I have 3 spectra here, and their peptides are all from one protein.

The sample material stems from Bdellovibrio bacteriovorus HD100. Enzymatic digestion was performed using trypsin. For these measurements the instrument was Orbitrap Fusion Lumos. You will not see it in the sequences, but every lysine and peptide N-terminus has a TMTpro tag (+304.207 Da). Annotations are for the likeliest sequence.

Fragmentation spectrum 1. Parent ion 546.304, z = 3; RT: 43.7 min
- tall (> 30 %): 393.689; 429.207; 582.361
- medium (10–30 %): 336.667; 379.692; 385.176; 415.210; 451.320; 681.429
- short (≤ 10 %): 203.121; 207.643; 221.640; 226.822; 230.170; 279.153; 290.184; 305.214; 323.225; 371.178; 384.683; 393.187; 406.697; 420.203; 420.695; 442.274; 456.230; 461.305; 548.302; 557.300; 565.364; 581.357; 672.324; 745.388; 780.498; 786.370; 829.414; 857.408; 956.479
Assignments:
| m/z | ion |
|---|---|
| 393.689 | b4++ |
| 429.207 | b5++ |
| 582.361 | y2 |
| 681.429 | y3 |
| 336.667 | b3++ |
| 451.320 | y1 |
| 385.176 | b4-NH3++ |
| 857.408 | b5 |
| 786.370 | b4 |
| 442.274 | b1 |
| 384.683 | b4-H2O++ |
| 221.640 | b1++ |
| 420.695 | b5-NH3++ |
| 305.214 | tag ion |
| 420.203 | b5-H2O++ |
| 672.324 | b3 |
| 279.153 | b2++ |
| 780.498 | y4 |
| 956.479 | b6 |
| 557.300 | b2 |
| 829.414 | a5 |
Proposed peptide: HDDNAVVMK (99%)

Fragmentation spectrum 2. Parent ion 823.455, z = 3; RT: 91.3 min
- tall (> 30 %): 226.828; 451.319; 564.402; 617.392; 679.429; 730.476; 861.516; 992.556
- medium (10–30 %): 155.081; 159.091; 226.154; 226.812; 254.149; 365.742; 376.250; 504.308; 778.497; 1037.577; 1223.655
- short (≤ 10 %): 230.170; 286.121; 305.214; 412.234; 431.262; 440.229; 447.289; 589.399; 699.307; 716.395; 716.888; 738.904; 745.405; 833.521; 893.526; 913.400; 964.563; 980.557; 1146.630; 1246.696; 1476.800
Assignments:
| m/z | ion |
|---|---|
| 730.476 | b5 |
| 861.516 | b6 |
| 617.392 | b4 |
| 451.319 | y1 |
| 992.556 | b7 |
| 679.429 | y3 |
| 564.402 | y2 |
| 1037.577 | y7 |
| 254.149 | int(PGV) |
| 778.497 | y4 |
| 504.308 | b3 |
| 1223.655 | y8 |
| 155.081 | int(PG) |
| 159.091 | imm. W |
| 376.250 | b1 |
| 893.526 | y5 |
| 980.557 | y6 |
| 589.399 | a4 |
| 447.289 | b2 |
| 738.904 | y11++ |
| 1146.630 | b9 |
| 305.214 | tag ion |
| 440.229 | int(PGVW) |
| 833.521 | a6 |
| 1476.800 | y11 |
| 286.121 | int(MPG) |
| 964.563 | a7 |
Proposed peptide: AAGLLMMPGVWGSDVDIK (99%)

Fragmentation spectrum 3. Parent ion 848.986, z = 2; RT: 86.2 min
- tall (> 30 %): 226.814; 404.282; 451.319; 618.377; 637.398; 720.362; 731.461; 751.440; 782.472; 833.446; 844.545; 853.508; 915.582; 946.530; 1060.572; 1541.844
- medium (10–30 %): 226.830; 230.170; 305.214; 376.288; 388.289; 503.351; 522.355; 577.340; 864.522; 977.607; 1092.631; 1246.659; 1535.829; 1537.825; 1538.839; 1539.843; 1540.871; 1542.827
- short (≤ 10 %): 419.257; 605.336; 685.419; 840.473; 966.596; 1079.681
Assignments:
| m/z | ion |
|---|---|
| 451.319 | y1 |
| 720.362 | b4 |
| 833.446 | b5 |
| 751.440 | y3 |
| 946.530 | b6 |
| 637.398 | y2 |
| 1060.572 | b7 |
| 305.214 | tag ion |
| 977.607 | y5 |
| 864.522 | y4 |
| 1246.659 | b8 |
| 577.340 | a3 |
| 1092.631 | y6 |
| 605.336 | b3 |
| 840.473 | prec-NH3++ |
| 419.257 | b2 |
Proposed peptide: GGWDLINWK (99%)
Probably mixed in: VVDLLAPYAK/2 at m/z 849.03, with b2 503.351, y2 522.355, b3 618.377, y3 685.419, b4 731.461, y4 782.472, b5 844.545, y5 853.508, b6 915.582, y6 966.596, y7 1079.681

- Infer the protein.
  Cis/trans isomerase (cti, Q6MMH8).

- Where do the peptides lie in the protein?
  AAGLLMMPGVWGSDVDIK (420-437), HDDNAVVMK (491-499), GGWDLINWK (623-631).

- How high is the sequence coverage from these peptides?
  Of 799 residues, they cover 36 (5%).